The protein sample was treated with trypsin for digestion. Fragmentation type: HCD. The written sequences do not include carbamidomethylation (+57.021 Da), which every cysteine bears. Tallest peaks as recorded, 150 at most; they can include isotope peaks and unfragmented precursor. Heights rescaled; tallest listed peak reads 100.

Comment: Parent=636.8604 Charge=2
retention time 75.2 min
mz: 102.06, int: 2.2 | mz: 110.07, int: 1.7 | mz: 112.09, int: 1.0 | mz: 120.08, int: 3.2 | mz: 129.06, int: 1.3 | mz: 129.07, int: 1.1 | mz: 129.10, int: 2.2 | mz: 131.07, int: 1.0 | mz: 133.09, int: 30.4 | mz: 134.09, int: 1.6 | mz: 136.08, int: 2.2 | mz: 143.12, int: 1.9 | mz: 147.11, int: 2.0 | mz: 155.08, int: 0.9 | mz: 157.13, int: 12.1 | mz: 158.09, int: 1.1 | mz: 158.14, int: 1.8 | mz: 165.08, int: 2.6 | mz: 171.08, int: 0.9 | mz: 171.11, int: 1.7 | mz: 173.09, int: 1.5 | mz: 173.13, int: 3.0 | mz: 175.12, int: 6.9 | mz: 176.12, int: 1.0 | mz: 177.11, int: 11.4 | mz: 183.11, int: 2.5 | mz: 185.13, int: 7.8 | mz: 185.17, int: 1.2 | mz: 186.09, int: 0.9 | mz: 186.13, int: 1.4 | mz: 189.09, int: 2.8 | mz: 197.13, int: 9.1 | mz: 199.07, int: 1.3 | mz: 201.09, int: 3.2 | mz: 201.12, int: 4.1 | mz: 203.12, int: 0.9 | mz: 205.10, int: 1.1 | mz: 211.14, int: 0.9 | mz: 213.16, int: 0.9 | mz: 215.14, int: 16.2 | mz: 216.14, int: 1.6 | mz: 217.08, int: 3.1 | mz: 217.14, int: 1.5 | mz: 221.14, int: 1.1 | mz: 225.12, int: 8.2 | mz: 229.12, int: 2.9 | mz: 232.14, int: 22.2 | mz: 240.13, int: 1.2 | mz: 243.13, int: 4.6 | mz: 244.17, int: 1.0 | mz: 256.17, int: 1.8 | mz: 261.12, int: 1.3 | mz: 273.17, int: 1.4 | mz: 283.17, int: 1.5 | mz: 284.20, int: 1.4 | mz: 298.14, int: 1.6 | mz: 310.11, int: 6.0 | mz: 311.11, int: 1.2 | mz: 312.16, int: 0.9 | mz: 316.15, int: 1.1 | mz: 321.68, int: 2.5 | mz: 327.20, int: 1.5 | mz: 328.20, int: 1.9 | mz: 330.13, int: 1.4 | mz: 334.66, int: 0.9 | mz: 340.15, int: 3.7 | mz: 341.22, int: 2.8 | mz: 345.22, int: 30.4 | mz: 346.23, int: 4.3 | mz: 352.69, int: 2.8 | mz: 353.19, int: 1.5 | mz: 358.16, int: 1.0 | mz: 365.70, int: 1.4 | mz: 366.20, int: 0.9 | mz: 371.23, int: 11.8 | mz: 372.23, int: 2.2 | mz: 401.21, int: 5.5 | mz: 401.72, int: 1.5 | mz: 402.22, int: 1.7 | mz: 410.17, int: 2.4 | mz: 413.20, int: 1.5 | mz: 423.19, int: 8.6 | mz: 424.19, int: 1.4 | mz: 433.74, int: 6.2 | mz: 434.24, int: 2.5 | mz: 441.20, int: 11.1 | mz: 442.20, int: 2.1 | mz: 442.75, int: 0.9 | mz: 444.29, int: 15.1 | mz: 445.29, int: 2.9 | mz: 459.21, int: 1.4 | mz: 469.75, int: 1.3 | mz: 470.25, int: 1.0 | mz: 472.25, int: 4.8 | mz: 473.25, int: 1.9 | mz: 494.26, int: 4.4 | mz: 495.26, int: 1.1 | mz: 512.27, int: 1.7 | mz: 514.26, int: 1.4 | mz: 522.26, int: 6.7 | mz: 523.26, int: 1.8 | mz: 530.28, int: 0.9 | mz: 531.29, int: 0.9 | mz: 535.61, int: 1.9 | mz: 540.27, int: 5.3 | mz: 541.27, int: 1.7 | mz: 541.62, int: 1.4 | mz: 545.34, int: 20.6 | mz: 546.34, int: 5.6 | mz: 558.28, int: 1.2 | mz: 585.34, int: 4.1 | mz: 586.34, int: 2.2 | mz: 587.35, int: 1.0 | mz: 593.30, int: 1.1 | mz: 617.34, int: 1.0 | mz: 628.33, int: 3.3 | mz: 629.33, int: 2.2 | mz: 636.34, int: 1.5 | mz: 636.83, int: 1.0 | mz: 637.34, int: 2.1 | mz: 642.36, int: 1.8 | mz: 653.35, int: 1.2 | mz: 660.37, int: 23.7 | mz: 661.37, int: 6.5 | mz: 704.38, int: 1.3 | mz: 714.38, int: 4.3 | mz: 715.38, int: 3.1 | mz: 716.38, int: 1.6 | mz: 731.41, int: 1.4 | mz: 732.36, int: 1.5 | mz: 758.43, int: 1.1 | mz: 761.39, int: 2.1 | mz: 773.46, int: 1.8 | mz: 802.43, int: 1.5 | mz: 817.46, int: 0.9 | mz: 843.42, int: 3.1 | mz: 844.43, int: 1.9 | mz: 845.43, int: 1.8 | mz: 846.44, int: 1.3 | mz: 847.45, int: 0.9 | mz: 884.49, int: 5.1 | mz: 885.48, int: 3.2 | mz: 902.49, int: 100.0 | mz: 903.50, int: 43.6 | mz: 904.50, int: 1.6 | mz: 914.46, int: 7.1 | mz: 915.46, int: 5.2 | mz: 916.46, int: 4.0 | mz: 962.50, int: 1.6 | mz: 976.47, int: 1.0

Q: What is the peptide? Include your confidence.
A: IQ(deam)KELDTVIGR
Chance of being right: 0.99

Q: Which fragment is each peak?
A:
mz,ion
102.06,imm E
112.09,imm R-NH3
143.12,internal IG-CO
158.09,y1-NH3+
171.11,internal IG
173.13,internal TV-CO
175.12,y1+
176.12,y1+ iso1
183.11,internal TV-H2O
185.17,internal VI-CO
189.09,internal DT-CO
199.07,internal DT-H2O
201.12,internal TV
213.16,internal VI
215.14,a2+
216.14,a2+ iso1
217.08,internal DT
225.12,b2-H2O+
229.12,internal LD
232.14,y2+
243.13,b2+
273.17,y5++
298.14,internal DTV-H2O
316.15,internal DTV
321.68,y6-H2O++
328.20,y3-NH3+
340.15,internal ELD-H2O
345.22,y3+
346.23,y3+ iso1
358.16,internal ELD
371.23,b3+
372.23,b3+ iso1
442.75,y8-H2O++
444.29,y4+
445.29,y4+ iso1
459.21,internal ELDT
545.34,y5+
546.34,y5+ iso1
642.36,y6-H2O+
660.37,y6+
661.37,y6+ iso1
773.46,y7+
884.49,y8-H2O+
885.48,y8-H2O+ iso1
902.49,y8+
903.50,y8+ iso1
904.50,y8+ iso2

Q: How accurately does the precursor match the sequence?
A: The m/z calculates to 636.8615, so the error is -1.8 ppm.

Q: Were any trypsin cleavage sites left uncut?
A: 1 (after K3).

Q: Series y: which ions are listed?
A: y1, y2, y3, y4, y5, y6, y7 and y8.